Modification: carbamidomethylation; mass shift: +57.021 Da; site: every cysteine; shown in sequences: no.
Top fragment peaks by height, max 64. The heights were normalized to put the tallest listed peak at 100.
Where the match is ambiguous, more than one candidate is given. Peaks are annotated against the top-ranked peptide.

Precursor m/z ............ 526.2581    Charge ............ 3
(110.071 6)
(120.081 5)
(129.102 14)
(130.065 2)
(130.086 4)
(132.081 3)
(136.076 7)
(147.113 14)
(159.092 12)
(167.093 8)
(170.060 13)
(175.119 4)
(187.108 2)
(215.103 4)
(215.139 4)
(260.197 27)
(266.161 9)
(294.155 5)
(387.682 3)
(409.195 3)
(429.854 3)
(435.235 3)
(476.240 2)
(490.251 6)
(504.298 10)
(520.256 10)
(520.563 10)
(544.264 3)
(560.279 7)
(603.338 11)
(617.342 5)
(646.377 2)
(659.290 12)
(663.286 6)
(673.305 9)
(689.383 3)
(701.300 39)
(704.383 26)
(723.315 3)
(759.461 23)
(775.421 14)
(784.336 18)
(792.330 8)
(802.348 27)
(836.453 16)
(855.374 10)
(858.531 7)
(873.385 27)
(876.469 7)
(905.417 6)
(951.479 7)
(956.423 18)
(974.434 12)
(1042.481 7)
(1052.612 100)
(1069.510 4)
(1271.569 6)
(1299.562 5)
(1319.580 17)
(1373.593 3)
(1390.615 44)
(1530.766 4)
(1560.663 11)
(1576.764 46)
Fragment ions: 110.071 -> H immonium, 129.102 -> y1-H2O, 130.086 -> y1-NH3, 136.076 -> Y immonium, 147.113 -> y1, 215.139 -> internal-TL, 260.197 -> y2, 409.195 -> b3, 490.251 -> y4, 520.256 -> precursor-H2O+++, 544.264 -> b9++, 603.338 -> y5, 659.290 -> b11++, 673.305 -> a5, 701.300 -> b5, 704.383 -> y6, 775.421 -> y7, 784.336 -> b6-H2O, 802.348 -> b6, 855.374 -> b7-H2O, 873.385 -> b7, 876.469 -> y8, 956.423 -> b8-H2O, 974.434 -> b8, 1069.510 -> b9-H2O, 1299.562 -> b11-H2O, 1576.764 -> precursor
Top hit: HRDYETATLS[Formyl]DIK, probability 90%
PTMs: formylation on S10
Chemical formula: C67H105N19O25
Theoretical neutral mass: 1575.7529 Da
Error: -0.3 ppm
Explained intensity: 50%
From protein: Alpha-actinin-4 (ACTN4, O43707)
Protein positions: 438-450
Species: Homo sapiens
Measured neutral mass: 1575.752 Da

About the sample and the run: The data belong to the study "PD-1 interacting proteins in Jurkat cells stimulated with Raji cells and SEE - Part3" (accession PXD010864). The sample was sourced from Homo sapiens. Sample details: strain: Jurkat T cells with Raji B cells; material: cell lysate; extract: Strep-Tactin affinity purification of PD-1 complexes. Digestion was done with trypsin. Measured on Orbitrap Fusion Lumos. The peak lists were processed by MaxQuant, which moves fragments of known charge to their 1+ m/z.